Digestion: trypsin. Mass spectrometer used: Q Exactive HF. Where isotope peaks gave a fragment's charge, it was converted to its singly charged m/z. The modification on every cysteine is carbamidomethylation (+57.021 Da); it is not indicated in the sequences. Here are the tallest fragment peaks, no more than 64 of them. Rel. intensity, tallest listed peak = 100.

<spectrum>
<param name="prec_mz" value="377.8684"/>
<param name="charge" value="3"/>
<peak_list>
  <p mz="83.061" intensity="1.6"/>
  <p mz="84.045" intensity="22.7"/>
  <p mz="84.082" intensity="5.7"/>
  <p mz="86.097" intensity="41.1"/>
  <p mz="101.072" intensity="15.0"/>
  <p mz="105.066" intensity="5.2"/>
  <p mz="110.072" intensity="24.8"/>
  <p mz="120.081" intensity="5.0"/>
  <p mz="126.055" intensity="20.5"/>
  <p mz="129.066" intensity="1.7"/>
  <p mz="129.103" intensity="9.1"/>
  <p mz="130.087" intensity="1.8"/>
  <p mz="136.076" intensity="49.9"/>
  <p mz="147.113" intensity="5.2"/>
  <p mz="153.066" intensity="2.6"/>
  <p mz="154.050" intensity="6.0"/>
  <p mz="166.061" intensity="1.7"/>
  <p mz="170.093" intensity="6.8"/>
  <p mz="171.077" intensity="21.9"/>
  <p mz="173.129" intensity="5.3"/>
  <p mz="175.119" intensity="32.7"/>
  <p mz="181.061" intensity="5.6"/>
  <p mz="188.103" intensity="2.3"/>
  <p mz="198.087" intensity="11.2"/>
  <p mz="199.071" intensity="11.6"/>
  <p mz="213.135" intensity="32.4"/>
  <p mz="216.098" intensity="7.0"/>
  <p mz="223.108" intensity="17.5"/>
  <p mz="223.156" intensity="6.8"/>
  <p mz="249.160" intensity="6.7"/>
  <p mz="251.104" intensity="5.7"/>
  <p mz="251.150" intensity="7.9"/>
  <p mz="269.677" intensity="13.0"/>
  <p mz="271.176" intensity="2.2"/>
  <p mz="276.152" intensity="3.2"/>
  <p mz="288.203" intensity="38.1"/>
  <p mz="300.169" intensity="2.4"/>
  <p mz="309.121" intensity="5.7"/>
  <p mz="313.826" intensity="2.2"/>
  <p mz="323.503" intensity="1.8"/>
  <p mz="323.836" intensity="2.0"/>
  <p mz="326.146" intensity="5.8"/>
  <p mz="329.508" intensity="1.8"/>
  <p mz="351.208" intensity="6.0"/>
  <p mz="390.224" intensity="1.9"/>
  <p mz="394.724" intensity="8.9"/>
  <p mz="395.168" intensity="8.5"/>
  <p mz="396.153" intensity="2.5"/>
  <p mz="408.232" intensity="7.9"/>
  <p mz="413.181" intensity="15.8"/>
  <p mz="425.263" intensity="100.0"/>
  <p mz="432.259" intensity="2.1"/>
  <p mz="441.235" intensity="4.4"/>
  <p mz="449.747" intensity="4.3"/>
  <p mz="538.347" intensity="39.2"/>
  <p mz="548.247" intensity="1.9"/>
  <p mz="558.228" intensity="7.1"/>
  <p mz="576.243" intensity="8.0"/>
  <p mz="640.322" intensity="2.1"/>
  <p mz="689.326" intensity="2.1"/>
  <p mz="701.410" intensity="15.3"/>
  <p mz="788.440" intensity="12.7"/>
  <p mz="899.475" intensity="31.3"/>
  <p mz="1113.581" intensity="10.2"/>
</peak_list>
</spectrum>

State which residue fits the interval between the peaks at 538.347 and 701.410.
The residue matching the gap of 163.063 is tyrosine (Y), residue mass 163.063.

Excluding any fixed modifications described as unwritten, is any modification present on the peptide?
No reportable modification.

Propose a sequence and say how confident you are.
1) QSQSYIHIR	high

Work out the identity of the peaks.
84.045 = immonium Q-NH3, 86.097 = immonium L/I, 101.072 = a1, 110.072 = immonium H, 136.076 = immonium Y, 175.119 = y1, 188.103 = a2, 198.087 = b2-H2O, 199.071 = b2-NH3, 213.135 = y3++, 216.098 = b2, 223.108 = internal SY-CO, 223.156 = internal IH-CO, 251.104 = internal SY, 251.150 = internal IH, 269.677 = y4++, 271.176 = y2-NH3, 288.203 = y2, 326.146 = b3-H2O, 351.208 = y5++, 394.724 = y6++, 408.232 = y3-NH3, 413.181 = b4-H2O, 425.263 = y3, 449.747 = y7-H2O++, 538.347 = y4, 576.243 = b5-H2O, 689.326 = b6-H2O, 701.410 = y5, 788.440 = y6, 899.475 = y7-NH3

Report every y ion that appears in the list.
y1, y2, y3, y4, y5 and y6.

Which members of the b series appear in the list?
b2.